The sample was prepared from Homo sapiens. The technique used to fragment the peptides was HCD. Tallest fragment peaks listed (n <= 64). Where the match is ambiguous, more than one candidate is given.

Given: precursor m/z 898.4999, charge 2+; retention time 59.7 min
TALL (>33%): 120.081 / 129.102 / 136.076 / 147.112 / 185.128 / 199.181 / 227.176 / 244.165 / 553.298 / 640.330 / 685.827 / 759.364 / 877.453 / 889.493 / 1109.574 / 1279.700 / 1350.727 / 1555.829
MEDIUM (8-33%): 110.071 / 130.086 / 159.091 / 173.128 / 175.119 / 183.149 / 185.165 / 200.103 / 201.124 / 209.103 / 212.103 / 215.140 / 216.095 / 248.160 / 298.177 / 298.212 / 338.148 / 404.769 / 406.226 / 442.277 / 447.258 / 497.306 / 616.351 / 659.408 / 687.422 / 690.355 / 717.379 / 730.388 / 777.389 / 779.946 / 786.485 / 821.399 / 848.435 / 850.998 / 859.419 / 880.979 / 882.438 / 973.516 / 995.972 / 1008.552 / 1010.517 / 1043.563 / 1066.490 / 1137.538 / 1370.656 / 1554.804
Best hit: KLGFAGLVQEISFGTTK (99%)
Modified residues: none | Chemical formula: C83H134N20O24 | Monoisotopic mass: 1794.9880 Da | Precursor error: -1.5 ppm | Share of listed intensity explained: 35% | Bonds covered: 10 of 16
Annotated peaks:
ion	m/z
immonium F	120.081
y1-H2O	129.102
y1-NH3	130.086
y1	147.112
y2	248.160
y4	406.226
y5	553.298
y6	640.330
b7	687.422
b8	786.485
prec-H2O++	889.493
y9	1010.517
y10	1109.574
y12	1279.700
y13	1350.727
y15	1554.804